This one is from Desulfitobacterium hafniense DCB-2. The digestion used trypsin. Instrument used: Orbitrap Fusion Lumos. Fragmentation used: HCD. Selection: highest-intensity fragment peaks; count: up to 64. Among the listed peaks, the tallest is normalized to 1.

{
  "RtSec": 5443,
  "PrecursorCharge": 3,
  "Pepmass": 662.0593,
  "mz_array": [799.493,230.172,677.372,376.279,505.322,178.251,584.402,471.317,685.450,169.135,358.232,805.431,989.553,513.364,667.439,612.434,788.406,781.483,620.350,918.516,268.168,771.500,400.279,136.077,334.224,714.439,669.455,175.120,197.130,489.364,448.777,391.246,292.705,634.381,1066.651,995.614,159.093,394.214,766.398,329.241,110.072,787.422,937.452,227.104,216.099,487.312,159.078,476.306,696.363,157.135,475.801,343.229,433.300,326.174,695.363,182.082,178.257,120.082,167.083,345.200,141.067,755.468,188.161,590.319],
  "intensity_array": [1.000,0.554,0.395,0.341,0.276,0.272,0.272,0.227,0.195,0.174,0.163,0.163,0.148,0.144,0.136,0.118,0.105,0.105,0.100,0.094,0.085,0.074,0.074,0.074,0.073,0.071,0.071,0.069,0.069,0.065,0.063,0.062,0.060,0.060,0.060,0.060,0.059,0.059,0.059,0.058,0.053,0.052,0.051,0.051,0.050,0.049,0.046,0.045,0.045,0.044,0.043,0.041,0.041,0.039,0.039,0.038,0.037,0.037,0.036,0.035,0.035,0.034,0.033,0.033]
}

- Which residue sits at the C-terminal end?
  Residue: lysine (K).

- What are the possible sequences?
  {"[+229.1629]-QLLTNPVAIQGDEK[+229.1629]": 0.99}

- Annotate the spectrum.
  [(376.279, "y1"), (505.322, "y2"), (620.350, "y3"), (677.372, "y4"), (805.431, "y5"), (918.516, "y6"), (989.553, "y7"), (358.232, "b1"), (471.317, "b2"), (584.402, "b3"), (685.450, "b4"), (799.493, "b5"), (995.614, "b7"), (1066.651, "b8"), (487.312, "y2-H2O"), (787.422, "y5-H2O"), (788.406, "y5-NH3"), (394.214, "y5-H2O++"), (667.439, "b4-H2O"), (781.483, "b5-H2O"), (771.500, "a5"), (169.135, "int(PV-CO)"), (197.130, "int(PV)"), (216.099, "int(TN)"), (268.168, "int(PVA)"), (230.172, "cleaved tag")]

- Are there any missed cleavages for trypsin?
  None present.

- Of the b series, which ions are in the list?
  b1, b2, b3, b4, b5, b7 and b8.

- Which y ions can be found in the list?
  y1, y2, y3, y4, y5, y6 and y7.